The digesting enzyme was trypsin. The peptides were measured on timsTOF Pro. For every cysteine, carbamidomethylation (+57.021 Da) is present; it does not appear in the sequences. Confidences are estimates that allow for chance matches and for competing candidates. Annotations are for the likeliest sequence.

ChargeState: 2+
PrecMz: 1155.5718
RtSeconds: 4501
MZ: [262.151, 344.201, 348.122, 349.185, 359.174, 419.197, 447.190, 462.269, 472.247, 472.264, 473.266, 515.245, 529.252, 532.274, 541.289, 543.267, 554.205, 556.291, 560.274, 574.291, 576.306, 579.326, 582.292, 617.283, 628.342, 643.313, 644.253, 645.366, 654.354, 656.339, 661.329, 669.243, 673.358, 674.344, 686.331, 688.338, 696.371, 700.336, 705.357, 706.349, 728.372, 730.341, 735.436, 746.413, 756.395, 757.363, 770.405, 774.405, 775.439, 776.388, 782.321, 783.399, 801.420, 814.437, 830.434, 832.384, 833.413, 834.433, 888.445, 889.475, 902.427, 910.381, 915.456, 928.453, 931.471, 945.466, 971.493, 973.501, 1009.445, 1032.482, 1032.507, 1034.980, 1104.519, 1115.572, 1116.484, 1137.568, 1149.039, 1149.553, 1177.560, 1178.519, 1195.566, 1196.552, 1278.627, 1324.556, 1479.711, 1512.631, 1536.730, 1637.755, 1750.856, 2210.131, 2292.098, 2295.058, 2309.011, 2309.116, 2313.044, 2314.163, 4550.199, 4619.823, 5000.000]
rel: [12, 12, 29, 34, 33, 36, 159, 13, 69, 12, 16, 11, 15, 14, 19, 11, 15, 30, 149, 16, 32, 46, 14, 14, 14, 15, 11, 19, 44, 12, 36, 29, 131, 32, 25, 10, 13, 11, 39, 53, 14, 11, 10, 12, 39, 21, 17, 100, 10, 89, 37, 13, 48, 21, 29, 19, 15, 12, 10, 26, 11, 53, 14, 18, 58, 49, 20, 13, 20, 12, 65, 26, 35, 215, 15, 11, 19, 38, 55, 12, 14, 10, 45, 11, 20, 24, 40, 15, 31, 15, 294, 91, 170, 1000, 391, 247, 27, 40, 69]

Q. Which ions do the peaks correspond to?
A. 262.151 = y2 +SR, 349.185 = y3 +S, 462.269 = y4 +I, 576.306 = y5 +N, 705.357 = y6 +E, 776.388 = y7 +A, 889.475 = y8 +L, 1115.572 = y10 +PE, 1278.627 = y11 +Y, 1479.711 = y13 +NS, 1536.730 = y14 +G, 1637.755 = y15 +T, 1750.856 = y16 +L, 348.122 = b3 +SEM, 447.190 = b4 +V, 560.274 = b5 +I, 673.358 = b6 +L, 774.405 = b7 +T, 945.466 = b9 +GN, 1032.507 = b10 +S, 1195.566 = b11 +Y, 973.501 = y18-NH3++, 756.395 = b7-H2O, 928.453 = b9-NH3, 1177.560 = b11-H2O, 1178.519 = b11-NH3, 419.197 = a4, 645.366 = a6, 746.413 = a7, 344.201 = int(MVI)

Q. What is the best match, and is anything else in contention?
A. SEMVILTGNSYPELAENISSR, probability 0.99

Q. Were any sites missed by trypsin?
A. None.